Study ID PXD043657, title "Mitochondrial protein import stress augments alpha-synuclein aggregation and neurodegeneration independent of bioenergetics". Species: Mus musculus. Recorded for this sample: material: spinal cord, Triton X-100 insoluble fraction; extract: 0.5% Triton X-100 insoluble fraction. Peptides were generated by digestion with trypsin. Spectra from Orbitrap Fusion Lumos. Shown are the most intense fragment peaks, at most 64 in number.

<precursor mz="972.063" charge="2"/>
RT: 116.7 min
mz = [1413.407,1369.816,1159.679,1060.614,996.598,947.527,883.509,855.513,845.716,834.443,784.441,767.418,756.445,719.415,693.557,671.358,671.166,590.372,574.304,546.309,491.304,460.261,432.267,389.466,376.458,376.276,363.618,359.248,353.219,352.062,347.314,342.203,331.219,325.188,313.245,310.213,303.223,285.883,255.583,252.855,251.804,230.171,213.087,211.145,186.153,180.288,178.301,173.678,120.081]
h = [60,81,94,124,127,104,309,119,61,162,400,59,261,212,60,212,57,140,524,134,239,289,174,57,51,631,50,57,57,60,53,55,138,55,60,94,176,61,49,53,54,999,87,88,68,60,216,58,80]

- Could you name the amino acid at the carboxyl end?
  That is lysine (K).

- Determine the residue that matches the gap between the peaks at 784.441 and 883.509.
  The gap is 99.068, which matches valine (V), residue mass 99.068.

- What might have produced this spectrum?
  [TMT6plex]-TENPLVLIDEVDK[TMT6plex]
How sure: 99%
Alternatives: n/a

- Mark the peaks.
  211.15: internal-PL
230.17: cleaved tag
303.22: a1
310.21: internal-PLV
325.19: internal-NPL
331.22: b1
342.20: internal-LID
359.25: y1-NH3
376.28: y1
432.27: a2
460.26: b2
491.30: y2
546.31: a3
574.30: b3
590.37: y3
671.36: b4
719.42: y4
756.45: a5
767.42: b5-NH3
784.44: b5
834.44: y5
855.51: a6
883.51: b6
947.53: y6
996.60: b7
1060.61: y7
1159.68: y8
1369.82: y10

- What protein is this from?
  Lon protease homolog, mitochondrial (Lonp1, Q8CGK3), residues 571 to 583.

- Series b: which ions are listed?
  b1, b2, b3, b4, b5, b6 and b7.